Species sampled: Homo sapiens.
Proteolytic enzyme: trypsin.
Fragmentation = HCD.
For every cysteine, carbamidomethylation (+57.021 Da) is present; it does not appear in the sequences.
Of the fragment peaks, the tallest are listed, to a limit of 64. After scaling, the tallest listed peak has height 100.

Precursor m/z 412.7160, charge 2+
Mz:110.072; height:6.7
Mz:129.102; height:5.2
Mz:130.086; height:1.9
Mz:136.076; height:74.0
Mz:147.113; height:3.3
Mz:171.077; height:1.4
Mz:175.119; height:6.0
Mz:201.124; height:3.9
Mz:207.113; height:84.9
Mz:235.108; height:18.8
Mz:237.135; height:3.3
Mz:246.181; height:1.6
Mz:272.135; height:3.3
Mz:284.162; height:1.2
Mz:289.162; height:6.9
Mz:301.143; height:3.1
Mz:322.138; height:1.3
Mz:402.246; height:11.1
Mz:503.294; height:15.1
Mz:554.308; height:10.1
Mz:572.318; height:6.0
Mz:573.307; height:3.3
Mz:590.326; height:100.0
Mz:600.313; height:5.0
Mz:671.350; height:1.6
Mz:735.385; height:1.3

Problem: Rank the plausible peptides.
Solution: {"AYSTLNR": 0.99}

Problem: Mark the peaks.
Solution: 590.326 -> y5, 207.113 -> a2, 136.076 -> Y immonium, 235.108 -> b2, 503.294 -> y4, 402.246 -> y3, 289.162 -> y2, 572.318 -> y5-H2O, 175.119 -> y1, 272.135 -> y2-NH3, 735.385 -> y6-H2O, 322.138 -> b3

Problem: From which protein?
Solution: Leucine-rich repeat and coiled-coil domain-containing protein 1 (LRRCC1, Q9C099), residues 899 to 905.

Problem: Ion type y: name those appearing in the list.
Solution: y1, y2, y3, y4 and y5.

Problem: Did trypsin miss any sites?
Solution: Zero.

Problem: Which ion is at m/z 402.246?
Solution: The peak at m/z 402.246 is the ion y3, which here means the last 3 residues (LNR), charge 1+.